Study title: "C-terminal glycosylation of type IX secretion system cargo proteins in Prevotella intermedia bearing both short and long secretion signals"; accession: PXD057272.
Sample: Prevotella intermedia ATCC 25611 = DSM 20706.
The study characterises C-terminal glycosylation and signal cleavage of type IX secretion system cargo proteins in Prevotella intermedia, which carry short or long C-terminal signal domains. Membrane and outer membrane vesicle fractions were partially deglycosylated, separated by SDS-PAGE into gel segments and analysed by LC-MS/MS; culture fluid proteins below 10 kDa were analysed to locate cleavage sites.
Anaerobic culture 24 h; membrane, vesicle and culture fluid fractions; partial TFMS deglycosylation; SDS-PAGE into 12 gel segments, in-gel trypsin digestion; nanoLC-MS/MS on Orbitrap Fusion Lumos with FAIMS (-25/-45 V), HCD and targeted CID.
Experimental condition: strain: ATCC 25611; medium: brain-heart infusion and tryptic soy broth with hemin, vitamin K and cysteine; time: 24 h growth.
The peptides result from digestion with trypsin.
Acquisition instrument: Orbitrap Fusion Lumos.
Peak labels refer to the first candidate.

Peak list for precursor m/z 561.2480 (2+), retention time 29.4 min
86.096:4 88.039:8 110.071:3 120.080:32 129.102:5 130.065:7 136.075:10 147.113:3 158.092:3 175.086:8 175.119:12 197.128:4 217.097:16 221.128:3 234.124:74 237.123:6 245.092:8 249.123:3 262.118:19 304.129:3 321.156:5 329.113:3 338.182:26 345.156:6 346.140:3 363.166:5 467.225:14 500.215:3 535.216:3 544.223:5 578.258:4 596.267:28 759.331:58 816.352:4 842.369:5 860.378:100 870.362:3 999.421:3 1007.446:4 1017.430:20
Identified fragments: {"120.080": "F immonium", "136.075": "Y immonium", "158.092": "y1-NH3+", "175.119": "y1+", "221.128": "FT-CO internal", "234.124": "a2+", "245.092": "b2-NH3+", "249.123": "FT internal", "262.118": "b2+", "321.156": "y2-NH3+", "338.182": "y2+", "345.156": "b3-H2O+", "346.140": "b3-NH3+", "363.166": "b3+", "467.225": "y3+", "578.258": "y4-H2O+", "596.267": "y4+", "759.331": "y5+", "842.369": "y6-H2O+", "860.378": "y6+", "1007.446": "y7+"}
Suggested sequence: NFTYEEYR
Estimated probability: 0.99
Formula: C51H68N12O17 | Calculated mass: 1120.4825 Da | Mass error: -1.0 ppm | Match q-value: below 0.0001